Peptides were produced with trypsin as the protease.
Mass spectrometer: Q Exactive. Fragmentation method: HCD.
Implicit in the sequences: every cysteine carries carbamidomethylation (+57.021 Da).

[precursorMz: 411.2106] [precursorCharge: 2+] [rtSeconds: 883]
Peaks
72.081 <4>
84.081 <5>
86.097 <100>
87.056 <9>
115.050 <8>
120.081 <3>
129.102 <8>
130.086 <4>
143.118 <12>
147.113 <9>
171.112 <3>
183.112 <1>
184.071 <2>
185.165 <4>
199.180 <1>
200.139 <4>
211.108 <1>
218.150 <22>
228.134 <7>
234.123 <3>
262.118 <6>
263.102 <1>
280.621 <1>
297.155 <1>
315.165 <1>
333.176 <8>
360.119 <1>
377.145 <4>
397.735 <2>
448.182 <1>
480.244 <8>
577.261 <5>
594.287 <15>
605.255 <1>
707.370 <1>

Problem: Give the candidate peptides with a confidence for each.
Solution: GGLNFDAK (0.99)

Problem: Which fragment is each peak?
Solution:
84.081 imm. K-NH3
86.097 imm. L/I
87.056 a2
115.050 b2
120.081 imm. F
129.102 y1-H2O
130.086 y1-NH3
143.118 GL-CO internal
147.113 y1
171.112 GL internal
200.139 a3
218.150 y2
228.134 b3
234.123 NF-CO internal
262.118 NF internal
263.102 FD internal
315.165 y3-H2O
333.176 y3
377.145 NFD internal
448.182 NFDA internal
480.244 y4
577.261 y5-NH3
594.287 y5
707.370 y6

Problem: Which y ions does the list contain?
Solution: y1, y2, y3, y4, y5 and y6.